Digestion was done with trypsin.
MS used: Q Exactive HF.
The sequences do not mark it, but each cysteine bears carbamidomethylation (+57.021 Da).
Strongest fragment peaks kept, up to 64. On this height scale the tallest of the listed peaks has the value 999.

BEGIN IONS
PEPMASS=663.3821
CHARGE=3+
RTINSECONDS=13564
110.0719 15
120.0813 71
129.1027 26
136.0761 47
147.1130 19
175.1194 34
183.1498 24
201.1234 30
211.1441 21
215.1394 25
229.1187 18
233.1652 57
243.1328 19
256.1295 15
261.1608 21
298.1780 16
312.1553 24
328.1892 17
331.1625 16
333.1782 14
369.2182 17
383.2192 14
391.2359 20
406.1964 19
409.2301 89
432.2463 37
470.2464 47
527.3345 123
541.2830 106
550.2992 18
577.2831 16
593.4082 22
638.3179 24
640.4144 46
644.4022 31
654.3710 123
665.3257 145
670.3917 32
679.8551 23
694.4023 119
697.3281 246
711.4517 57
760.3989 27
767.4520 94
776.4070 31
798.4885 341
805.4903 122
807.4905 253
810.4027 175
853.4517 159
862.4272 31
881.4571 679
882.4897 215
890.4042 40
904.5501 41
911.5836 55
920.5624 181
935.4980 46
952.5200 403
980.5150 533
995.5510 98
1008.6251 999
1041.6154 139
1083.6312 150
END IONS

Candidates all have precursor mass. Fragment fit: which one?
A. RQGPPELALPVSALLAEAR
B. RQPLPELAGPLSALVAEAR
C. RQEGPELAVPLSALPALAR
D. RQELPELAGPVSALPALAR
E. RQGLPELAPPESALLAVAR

Final answer: C, RQEGPELAVPLSALPALAR.

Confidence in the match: confident
Explained peaks:
ion	m/z
y_1	175.1194
internal PL-CO	183.1498
internal LS	201.1234
internal PL	211.1441
internal EL-CO	215.1394
internal EL	243.1328
internal PLS	298.1780
y_8-NH3++	391.2359
y_5	527.3345
y_6	640.4144
b_6	697.3281
y_7	711.4517
y_8	798.4885
b_7	810.4027
a_8	853.4517
b_8	881.4571
y_9	911.5836
a_9	952.5200
b_9	980.5150
y_10	1008.6251